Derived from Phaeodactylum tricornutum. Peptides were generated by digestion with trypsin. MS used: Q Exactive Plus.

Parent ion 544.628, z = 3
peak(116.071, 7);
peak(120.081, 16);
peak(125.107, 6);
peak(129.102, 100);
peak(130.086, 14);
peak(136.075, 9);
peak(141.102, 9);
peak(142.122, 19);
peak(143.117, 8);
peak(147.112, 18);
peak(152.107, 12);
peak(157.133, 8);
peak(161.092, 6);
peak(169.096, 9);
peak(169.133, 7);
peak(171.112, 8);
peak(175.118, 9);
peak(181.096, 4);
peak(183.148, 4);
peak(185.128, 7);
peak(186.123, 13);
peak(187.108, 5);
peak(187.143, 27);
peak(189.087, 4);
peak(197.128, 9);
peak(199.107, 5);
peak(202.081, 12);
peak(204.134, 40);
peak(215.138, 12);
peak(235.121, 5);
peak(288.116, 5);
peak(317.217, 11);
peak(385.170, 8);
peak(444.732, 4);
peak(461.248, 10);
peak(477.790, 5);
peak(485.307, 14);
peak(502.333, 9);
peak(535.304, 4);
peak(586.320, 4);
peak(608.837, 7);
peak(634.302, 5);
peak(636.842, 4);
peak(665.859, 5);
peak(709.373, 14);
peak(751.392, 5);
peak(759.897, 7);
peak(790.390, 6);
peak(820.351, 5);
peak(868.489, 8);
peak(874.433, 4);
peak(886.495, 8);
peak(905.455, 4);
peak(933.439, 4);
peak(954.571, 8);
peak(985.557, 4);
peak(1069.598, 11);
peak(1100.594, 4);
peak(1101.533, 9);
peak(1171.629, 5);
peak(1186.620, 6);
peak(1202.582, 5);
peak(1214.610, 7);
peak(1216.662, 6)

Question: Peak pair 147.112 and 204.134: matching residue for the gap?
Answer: Taking the difference yields 57.022, in agreement with glycine (G), residue mass 57.021.

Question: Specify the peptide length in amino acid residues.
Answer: Number of residues: 15.

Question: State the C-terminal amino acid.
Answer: K, that is, lysine.

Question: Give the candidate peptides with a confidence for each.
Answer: LTSNFDAERIPAIGK
Estimated confidence: very strong, 99%

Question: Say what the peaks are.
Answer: imm(F) at 120.081, y1-H2O at 129.102, y1-NH3 at 130.086, y1 at 147.112, y2-H2O at 186.123, y2-NH3 at 187.108, a2 at 187.143, b2-H2O at 197.128, y2 at 204.134, b2 at 215.138, y3 at 317.217, y9^2 at 477.790, y5 at 485.307, y10^2 at 535.304, y11^2 at 608.837, y12^2 at 665.859, y13^2 at 709.373, y14^2 at 759.897, y9 at 954.571, y10 at 1069.598, y11 at 1216.662

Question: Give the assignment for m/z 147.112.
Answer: m/z 147.112 is assigned as y1, that is, the last residue (K), charge 1+.